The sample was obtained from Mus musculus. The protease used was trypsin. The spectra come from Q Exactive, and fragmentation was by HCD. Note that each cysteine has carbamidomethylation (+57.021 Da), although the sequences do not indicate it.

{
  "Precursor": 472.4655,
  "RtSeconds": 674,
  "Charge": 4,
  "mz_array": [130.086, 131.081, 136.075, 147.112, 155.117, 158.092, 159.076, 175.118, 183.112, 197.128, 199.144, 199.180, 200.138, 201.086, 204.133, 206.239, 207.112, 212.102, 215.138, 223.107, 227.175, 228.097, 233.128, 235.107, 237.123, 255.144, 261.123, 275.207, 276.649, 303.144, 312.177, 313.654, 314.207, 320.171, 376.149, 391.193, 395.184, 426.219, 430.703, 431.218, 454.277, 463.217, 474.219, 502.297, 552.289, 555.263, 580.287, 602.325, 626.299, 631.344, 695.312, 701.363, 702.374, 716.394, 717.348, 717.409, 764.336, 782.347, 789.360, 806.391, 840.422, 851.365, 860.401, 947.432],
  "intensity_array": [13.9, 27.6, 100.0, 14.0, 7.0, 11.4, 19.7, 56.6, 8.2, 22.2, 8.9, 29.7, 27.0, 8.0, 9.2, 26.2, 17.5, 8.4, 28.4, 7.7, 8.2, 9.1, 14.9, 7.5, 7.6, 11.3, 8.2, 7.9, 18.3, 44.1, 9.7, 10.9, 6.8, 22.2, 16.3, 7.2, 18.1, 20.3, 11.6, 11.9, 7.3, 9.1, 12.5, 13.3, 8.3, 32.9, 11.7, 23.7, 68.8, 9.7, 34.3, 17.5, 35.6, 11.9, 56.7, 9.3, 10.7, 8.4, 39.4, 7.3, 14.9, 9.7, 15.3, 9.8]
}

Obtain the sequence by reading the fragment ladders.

Neutral mass 1885.833 Da (precursor m/z 472.4655, 4+).

Stepping through the y ions from the C-terminus, beginning from water plus a proton (19.018):
y1 175.118: +156.100 = R
y2 312.177: +137.059 = H
y3 426.219: +114.042 = N
y4 555.263: +129.044 = E
y5 626.299: +71.036 = A
y6 789.360: +163.061 = Y
y7 860.401: +71.041 = A
y8 947.432: +87.031 = S
End of the y ladder to MH+: 939.41 = a gap that this step does not resolve

Start at 1.007 (a proton) and follow the b series from the N-terminus:
b2 320.171: +319.164 = a gap that fits R + Y (order open)
b4 580.287: +260.116 = a gap that fits L/I + M(+15.99), or P + Y (order open)
b5 695.312: +115.025 = D
b6 782.347: +87.035 = S

Given the precursor mass, the b ion at 782.347 and the y ion at 947.432 break bonds that are 158.07 apart: a gap that fits A + S, or G + T (order open)

So far the sequence reads (319.164 Da)(260.116 Da)DS(158.07 Da)SAYAENHR, with masses in place of the unread parts.

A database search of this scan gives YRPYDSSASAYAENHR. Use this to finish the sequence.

YR accounts for the 319.164 gap (calc. 319.164).
PY accounts for the 260.116 gap (calc. 260.116).
SA accounts for the 158.07 gap (calc. 158.069).
The whole peptide comes to 1885.834 Da, against 1885.833 measured.

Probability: 99%
Annotation:
ion	m/z
int. SA-CO	131.081
immonium Y	136.075
y1-NH3	158.092
int. SA	159.076
y1	175.118
int. AE	201.086
int. AY-CO	207.112
int. PY-CO	233.128
int. AY	235.107
int. PY	261.123
b2-NH3	303.144
y2	312.177
y5(2+)	313.654
b2	320.171
int. PYD	376.149
y6(2+)	395.184
y3	426.219
y7(2+)	430.703
y8(2+)	474.219
a4	552.289
y4	555.263
b4	580.287
y5	626.299
b5	695.312
b6-H2O	764.336
b6	782.347
y6	789.360
b7-H2O	851.365
y7	860.401
y8	947.432